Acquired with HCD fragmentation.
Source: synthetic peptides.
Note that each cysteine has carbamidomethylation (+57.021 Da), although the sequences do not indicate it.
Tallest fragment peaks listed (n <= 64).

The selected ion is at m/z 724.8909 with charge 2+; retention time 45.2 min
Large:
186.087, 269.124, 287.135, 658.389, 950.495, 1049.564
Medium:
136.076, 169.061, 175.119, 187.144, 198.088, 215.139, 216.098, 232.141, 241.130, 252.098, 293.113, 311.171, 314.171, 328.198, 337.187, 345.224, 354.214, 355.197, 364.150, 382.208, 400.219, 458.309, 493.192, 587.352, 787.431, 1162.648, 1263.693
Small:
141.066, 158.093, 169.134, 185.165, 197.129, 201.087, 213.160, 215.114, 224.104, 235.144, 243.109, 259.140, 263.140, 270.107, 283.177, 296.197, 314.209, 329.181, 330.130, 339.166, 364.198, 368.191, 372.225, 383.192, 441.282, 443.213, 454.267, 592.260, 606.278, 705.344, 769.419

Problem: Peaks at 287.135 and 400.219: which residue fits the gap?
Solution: The gap amounts to 113.084; the matching residue is leucine or isoleucine (L/I) at residue mass 113.084.

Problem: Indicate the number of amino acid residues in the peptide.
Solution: Its length is 13 residues.

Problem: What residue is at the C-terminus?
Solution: R, that is, arginine.

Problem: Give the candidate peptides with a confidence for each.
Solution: ANTLVYEAELLGR
Posterior probability: 99%
Next best: nothing close

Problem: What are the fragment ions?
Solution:
- 136.076: immonium Y
- 158.093: a2
- 169.061: b2-NH3
- 175.119: y1
- 185.165: LV-CO internal
- 186.087: b2
- 187.144: TL-CO internal
- 197.129: TL-H2O internal
- 198.088: NT-H2O internal
- 201.087: EA internal
- 213.160: LV internal
- 215.114: y2-NH3
- 215.139: TL internal
- 216.098: NT internal
- 232.141: y2
- 235.144: VY-CO internal
- 259.140: a3
- 263.140: VY internal
- 269.124: b3-H2O
- 270.107: b3-NH3
- 287.135: b3
- 293.113: YE internal
- 296.197: TLV-H2O internal
- 311.171: NTL-H2O internal
- 314.171: AEL internal
- 314.209: TLV internal
- 328.198: y3-NH3
- 329.181: NTL internal
- 330.130: EAE internal
- 345.224: y3
- 364.150: YEA internal
- 372.225: a4
- 382.208: b4-H2O
- 383.192: b4-NH3
- 400.219: b4
- 441.282: y4-NH3
- 443.213: EAEL internal
- 458.309: y4
- 493.192: YEAE internal
- 587.352: y5
- 658.389: y6
- 769.419: y7-H2O
- 787.431: y7
- 950.495: y8
- 1049.564: y9
- 1162.648: y10
- 1263.693: y11

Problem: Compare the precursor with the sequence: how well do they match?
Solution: Against the calculated m/z of 724.8908, the error is +0.1 ppm.

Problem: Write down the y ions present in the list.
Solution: y1, y2, y3, y4, y5, y6, y7, y8, y9, y10 and y11.